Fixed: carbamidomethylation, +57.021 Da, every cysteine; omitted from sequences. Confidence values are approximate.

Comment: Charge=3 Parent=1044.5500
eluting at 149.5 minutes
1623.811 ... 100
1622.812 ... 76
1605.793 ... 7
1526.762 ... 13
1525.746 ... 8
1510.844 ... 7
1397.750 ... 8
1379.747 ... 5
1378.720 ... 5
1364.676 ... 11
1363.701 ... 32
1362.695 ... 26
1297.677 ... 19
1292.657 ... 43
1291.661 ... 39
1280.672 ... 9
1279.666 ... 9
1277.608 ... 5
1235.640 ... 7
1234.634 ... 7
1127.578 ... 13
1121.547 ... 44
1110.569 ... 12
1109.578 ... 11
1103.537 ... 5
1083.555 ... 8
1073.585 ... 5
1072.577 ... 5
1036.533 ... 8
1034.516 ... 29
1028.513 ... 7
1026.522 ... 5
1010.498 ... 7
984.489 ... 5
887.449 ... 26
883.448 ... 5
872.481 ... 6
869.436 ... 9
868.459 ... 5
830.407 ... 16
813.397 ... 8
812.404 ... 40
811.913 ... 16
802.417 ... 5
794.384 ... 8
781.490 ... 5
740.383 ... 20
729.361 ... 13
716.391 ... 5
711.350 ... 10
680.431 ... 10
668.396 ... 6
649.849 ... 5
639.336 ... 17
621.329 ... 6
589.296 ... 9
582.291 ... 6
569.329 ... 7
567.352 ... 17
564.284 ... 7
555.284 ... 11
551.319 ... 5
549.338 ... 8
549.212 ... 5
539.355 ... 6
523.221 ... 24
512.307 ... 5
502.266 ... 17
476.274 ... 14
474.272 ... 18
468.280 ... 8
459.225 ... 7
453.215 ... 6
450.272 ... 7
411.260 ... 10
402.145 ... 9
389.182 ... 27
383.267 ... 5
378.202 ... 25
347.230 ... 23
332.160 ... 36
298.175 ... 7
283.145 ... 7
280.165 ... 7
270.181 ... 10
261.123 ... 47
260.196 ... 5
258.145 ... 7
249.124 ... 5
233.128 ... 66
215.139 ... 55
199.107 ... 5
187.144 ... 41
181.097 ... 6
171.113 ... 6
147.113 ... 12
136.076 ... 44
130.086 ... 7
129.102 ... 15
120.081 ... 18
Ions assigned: Imm-F at 120.081, y1-H2O at 129.102, y1-NH3 at 130.086, Imm-Y at 136.076, y1 at 147.113, internal LG at 171.113, internal TP-H2O at 181.097, a2 at 187.144, internal TP at 199.107, b2 at 215.139, internal PY-CO at 233.128, internal FT at 249.124, internal GLS at 258.145, y2 at 260.196, internal PY at 261.123, internal VLG at 270.181, internal PTV-H2O at 280.165, internal PTV at 298.175, internal PYA at 332.160, y3 at 347.230, b3 at 378.202, internal LGVI at 383.267, internal PYAG at 389.182, internal PTVL at 411.260, internal FGFT at 453.215, internal PTVLG at 468.280, y4 at 476.274, internal PYAGL at 502.266, b5-H2O at 564.284, internal PTVLGV at 567.352, b5 at 582.291, internal PYAGLS at 589.296, y5-H2O at 621.329, y5 at 639.336, b6-H2O at 711.350, b6 at 729.361, y6 at 740.383, a7 at 802.417, y14++ at 811.913, b7-H2O at 812.404, b7 at 830.407, y15++ at 868.459, y7-H2O at 869.436, y7 at 887.449, b9-H2O at 1010.498, b9 at 1028.513, y8 at 1034.516, y9-H2O at 1103.537, b10-H2O at 1109.578, y9 at 1121.547, b10 at 1127.578, y10 at 1234.634, y10 13C at 1235.640, b12-H2O at 1279.666, b12-H2O 13C at 1280.672, y11 at 1291.661, y11 13C at 1292.657, b12 at 1297.677, y12 at 1362.695, y12 13C at 1363.701, b13-H2O at 1378.720, y13 at 1525.746, y13 13C at 1526.762, y14-NH3 at 1605.793, y14 at 1622.812, y14 13C at 1623.811
Best candidate: TLYFGFTPTVLGVIPYAGLSFFTYESLK
Confidence: 99%
Mods: none
Calculated monoisotopic mass: 3130.6307 Da
Precursor mass error: -0.8 ppm
Share of listed intensity explained: 83%
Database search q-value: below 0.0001
Protein match: Mitochondrial coenzyme A transporter SLC25A42 (Slc25a42, Q8R0Y8)
Taxon: Mus musculus
Stretches of unproven order: T1-L2, F4-G5, P8-T9, L11-G12

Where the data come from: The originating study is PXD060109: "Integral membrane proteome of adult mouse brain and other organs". Sample from Mus musculus. Sample details: genotype: wild type; material: heart; extract: integral membrane fraction (carbonate-extracted); time: adult. Peptides were generated by digestion with trypsin.